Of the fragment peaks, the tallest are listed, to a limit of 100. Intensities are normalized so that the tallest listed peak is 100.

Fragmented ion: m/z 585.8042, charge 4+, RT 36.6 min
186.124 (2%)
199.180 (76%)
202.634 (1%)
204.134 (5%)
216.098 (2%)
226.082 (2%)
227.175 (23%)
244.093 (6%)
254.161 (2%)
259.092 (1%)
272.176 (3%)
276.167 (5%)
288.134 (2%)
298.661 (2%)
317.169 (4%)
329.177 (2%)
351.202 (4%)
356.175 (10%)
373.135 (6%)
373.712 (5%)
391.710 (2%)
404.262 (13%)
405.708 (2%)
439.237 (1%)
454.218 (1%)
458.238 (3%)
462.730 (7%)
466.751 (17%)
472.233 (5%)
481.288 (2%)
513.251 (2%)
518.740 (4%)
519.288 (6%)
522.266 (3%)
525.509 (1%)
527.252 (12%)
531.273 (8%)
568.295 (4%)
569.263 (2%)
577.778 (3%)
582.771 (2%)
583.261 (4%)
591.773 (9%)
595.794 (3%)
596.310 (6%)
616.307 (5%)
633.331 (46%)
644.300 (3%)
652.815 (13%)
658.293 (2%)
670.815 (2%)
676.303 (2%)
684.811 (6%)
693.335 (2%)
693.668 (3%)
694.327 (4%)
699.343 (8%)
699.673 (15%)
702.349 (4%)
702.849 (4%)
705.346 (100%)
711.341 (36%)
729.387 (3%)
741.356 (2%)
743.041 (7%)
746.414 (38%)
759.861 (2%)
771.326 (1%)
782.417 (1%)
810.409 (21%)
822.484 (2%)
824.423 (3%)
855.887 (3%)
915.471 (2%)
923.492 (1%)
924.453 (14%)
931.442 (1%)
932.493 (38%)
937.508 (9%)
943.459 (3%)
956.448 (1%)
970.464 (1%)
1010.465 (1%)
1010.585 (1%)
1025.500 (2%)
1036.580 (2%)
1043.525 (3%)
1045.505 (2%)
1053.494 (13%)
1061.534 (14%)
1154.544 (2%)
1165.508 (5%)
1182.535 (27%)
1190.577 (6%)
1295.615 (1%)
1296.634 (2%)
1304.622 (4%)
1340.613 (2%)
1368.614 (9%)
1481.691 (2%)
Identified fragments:
mz,ion
199.180,a2
202.634,y3 2+
216.098,internal-NE-CO
226.082,internal-NE-H2O
227.175,b2
244.093,internal-NE
254.161,internal-PR
259.092,internal-EE
276.167,y2
317.169,y5 2+
373.135,internal-NEE
373.712,y6 2+
404.262,y3
458.238,y7-NH3 2+
466.751,y7 2+
481.288,internal-PRLN
519.288,y4
522.266,y8-H2O 2+
531.273,y8 2+
583.261,y14 3+
595.794,y9 2+
616.307,y5-NH3
633.331,y5
644.300,y10-NH3 2+
652.815,y10 2+
702.349,y11 2+
702.849,y11 2+ M+1
705.346,y17 3+
711.341,internal-PRLNDD
729.387,y6-NH3
743.041,y18 3+
746.414,y6
759.861,y12 2+
822.484,b7
915.471,y7-NH3
932.493,y7
937.508,b8
1036.580,b9
1043.525,y8-H2O
1061.534,y8
1190.577,y9
1304.622,y10
Suggested sequence: ILPRLNDDVNEEWINDKTR
Reliability: high
Modifications: none
Calculated mass: 2339.1870 Da
Backbone bonds with an ion: 14 of 18
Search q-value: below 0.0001
Observed mass: 2339.188 Da
Residues whose order the peaks leave open: P3-L5, N6-D7, T18-R19

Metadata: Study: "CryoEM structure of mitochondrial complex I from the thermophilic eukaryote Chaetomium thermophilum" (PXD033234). The analysed material came from Thermochaetoides thermophila. The peptides result from digestion with trypsin. Data were collected with HCD fragmentation on Orbitrap Fusion Lumos.